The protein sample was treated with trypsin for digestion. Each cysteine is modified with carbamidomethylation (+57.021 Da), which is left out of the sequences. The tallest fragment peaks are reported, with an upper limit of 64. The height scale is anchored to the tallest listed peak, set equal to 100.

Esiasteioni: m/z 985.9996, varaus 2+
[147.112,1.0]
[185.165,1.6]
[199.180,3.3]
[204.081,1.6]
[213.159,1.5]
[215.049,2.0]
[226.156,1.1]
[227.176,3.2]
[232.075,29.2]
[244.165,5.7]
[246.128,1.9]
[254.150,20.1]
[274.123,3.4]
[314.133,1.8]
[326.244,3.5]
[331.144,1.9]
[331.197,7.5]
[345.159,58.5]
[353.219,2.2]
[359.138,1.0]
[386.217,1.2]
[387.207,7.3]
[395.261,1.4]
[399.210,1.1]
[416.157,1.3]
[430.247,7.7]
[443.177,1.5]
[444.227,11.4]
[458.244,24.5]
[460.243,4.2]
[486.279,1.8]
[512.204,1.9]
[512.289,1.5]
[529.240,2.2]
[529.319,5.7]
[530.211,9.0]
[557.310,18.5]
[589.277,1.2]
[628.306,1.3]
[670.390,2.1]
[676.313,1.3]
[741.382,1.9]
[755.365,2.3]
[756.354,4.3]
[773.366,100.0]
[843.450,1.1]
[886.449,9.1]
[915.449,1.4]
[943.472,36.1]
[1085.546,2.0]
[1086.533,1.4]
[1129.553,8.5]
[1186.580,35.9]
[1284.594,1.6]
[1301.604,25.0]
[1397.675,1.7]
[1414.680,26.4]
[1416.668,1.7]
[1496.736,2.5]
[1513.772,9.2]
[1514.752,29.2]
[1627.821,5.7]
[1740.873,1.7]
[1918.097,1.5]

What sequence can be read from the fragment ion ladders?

From precursor m/z 985.9996 and charge 2+, the neutral mass comes to 1969.985 Da.

Starting from water plus a proton (19.018), the y series reads from the C-terminus:
y1 147.112: +128.094 = K
y2 244.165: +97.053 = P
y3 331.197: +87.032 = S
y4 460.243: +129.046 = E
y5 589.277: +129.034 = E
y6 676.313: +87.036 = S
y7 773.366: +97.053 = P
y8 886.449: +113.083 = L/I
y9 943.472: +57.023 = G
y10 1129.553: +186.081 = W
y11 1186.580: +57.027 = G
y12 1301.604: +115.024 = D
y13 1414.680: +113.076 = L/I
Step from the last y ion to MH+: 556.31 = a stretch that the mass alone does not identify

b series, N-terminal end first, starting from the mass of a proton (1.007):
b2 232.075: +231.068 = possibly A + C(+57.02)
b3 345.159: +113.084 = L/I
b4 458.244: +113.085 = L/I
b5 557.310: +99.066 = V
b6 670.390: +113.080 = L/I
b ion 1085.546: +415.156 = a stretch that the mass alone does not identify

These steps get as far as [231.068 Da]LLVLDGWGLPSEESPK, leaving the gaps open. L stands for leucine or isoleucine, which have the same mass.

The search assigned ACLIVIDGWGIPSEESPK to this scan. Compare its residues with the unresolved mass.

AC[Carbamidomethyl] accounts for the 231.068 gap (calc. 231.068).
Calculated mass 1969.982 Da; observed 1969.985 Da.

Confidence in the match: near certain, 99%
What each peak is: y1 147.112; y2 244.165; y3 331.197; y4 460.243; y5 589.277; y6 676.313; y7 773.366; y8 886.449; y9 943.472; y10 1129.553; y11 1186.580; y12 1301.604; y13 1414.680; b2 232.075; b3 345.159; b4 458.244; b5 557.310; b6 670.390; b10 1085.546; y2-H2O 226.156; y7-H2O 755.365; y14-NH3 1496.736; a2 204.081; a4 430.247; a5 529.319; IV-CO internal 185.165; LI-CO internal 199.180; IV internal 213.159; LI internal 227.176; CL-CO internal 246.128; CL internal 274.123; PSE internal 314.133; LIV internal 326.244; CLI internal 387.207; DGWG internal 416.157; PSEE internal 443.177; PSEES internal 530.211